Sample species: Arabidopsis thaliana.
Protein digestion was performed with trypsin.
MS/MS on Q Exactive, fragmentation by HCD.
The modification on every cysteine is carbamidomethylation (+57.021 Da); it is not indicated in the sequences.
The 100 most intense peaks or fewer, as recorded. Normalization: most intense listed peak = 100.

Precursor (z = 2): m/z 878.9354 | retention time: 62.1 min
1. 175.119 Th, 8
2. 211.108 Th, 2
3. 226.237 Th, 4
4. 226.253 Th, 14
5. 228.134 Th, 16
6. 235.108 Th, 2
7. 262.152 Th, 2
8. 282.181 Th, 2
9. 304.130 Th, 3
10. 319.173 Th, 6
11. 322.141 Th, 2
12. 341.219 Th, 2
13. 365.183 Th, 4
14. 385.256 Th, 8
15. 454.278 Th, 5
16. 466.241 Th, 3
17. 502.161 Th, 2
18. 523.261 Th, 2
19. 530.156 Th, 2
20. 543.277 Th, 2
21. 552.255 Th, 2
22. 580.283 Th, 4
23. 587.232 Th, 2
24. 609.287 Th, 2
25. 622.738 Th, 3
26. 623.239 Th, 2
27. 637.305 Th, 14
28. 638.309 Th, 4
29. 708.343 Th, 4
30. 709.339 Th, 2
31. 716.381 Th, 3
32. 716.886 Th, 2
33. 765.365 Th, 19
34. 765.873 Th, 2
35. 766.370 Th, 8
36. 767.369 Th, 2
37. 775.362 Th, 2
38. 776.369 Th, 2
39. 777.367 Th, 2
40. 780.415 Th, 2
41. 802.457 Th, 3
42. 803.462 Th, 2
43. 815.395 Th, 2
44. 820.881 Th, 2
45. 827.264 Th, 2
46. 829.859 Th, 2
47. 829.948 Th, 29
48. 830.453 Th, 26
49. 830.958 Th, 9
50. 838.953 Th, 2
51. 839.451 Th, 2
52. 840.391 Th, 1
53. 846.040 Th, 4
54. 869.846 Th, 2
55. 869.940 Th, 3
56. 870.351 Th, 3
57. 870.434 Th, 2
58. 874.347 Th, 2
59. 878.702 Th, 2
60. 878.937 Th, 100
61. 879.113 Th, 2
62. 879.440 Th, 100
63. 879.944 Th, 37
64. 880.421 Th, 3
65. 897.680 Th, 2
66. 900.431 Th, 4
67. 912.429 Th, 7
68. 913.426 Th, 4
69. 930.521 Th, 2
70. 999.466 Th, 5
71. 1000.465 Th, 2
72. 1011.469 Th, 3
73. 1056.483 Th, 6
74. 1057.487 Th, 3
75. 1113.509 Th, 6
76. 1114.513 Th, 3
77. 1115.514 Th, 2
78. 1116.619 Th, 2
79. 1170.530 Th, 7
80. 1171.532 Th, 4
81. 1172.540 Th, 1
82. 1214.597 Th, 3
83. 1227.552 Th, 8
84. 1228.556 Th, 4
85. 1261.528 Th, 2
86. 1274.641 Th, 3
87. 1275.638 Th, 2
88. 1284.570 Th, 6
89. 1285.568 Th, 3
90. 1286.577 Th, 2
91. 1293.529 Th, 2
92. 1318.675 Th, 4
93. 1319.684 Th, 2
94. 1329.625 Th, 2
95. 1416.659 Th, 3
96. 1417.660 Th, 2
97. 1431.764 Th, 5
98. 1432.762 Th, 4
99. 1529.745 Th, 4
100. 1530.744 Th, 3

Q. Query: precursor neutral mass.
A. Neutral mass: 1755.856 Da; formula: (m/z − 1.00728) × 2.

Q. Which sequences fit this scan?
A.
1. VQLSDSVQGYKS(+79.97)PLR, confident, 99%

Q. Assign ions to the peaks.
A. 175.119: y1+, 385.256: y3+, 552.255: y4+, 900.431: y7+, 1214.597: y10+, 1329.625: y11+, 1416.659: y12+, 1529.745: y13+, 765.365: y13++, 228.134: b2+, 341.219: b3+, 543.277: b5+, 454.278: y4-H3PO4+, 802.457: y7-H3PO4+, 930.521: y8-H3PO4+, 1011.469: y8-NH3+, 1116.619: y10-H3PO4+, 1318.675: y12-H3PO4+, 1431.764: y13-H3PO4+, 716.381: y13-H3PO4++, 780.415: y14-H3PO4++, 820.881: y14-NH3++, 211.108: b2-NH3+, 1274.641: b12-H3PO4+, 829.948: prec-H3PO4++, 869.940: prec-H2O++, 878.937: prec++, 716.886: y13-H3PO4++ iso1, 765.873: y13++ iso1, 803.462: y7-H3PO4+ iso1, 830.453: prec-H3PO4++ iso1, 830.958: prec-H3PO4++ iso2, 879.440: prec++ iso1, 879.944: prec++ iso2, 1275.638: b12-H3PO4+ iso1, 1319.684: y12-H3PO4+ iso1, 1417.660: y12+ iso1, 1432.762: y13-H3PO4+ iso1, 1530.744: y13+ iso1